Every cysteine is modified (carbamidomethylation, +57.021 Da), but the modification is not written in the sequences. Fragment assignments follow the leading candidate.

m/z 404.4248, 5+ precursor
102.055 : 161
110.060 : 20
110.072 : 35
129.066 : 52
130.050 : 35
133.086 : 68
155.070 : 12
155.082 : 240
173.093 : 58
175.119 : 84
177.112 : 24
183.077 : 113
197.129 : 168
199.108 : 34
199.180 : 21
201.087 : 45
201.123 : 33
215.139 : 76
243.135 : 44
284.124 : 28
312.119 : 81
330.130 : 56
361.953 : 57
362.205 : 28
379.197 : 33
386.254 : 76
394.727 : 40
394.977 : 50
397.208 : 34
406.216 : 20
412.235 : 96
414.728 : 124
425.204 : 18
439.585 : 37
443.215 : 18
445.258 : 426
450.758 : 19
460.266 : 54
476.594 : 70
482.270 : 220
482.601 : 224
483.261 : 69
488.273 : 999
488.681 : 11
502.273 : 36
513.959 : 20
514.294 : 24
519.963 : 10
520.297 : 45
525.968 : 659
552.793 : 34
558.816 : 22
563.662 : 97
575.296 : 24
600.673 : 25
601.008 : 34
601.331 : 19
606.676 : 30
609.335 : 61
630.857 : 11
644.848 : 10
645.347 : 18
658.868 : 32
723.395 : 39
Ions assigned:
102.055  a1
110.072  immonium H
173.093  a2
175.119  y1
183.077  b2-H2O
201.087  b2
215.139  int(EI-CO)
243.135  int(EI)
312.119  b3-H2O
330.130  b3
406.216  y6-NH3^2
412.235  y9^3
414.728  y6^2
425.204  b4-H2O
443.215  b4
445.258  y10^3
460.266  y3
483.261  y7^2
488.273  y11^3
525.968  y12^3
552.793  y8-NH3^2
563.662  y13^3
575.296  y4
606.676  y14^3
609.335  y9-NH3^2
658.868  y10-NH3^2
723.395  y11-NH3^2
Ranking:
1. EAEILEVLRHPRDWVR | 99%
Elemental formula: C90H144N28O25
Calculated monoisotopic mass: 2017.0857 Da
Precursor mass error: +0.9 ppm
Share of listed intensity explained: 65%
Cleavages seen: 11 of 15

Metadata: Sample origin: Homo sapiens. Sample details: method: Q Exactive, LC-MS/MS. Protease used: trypsin. Precursor fragmentation: HCD.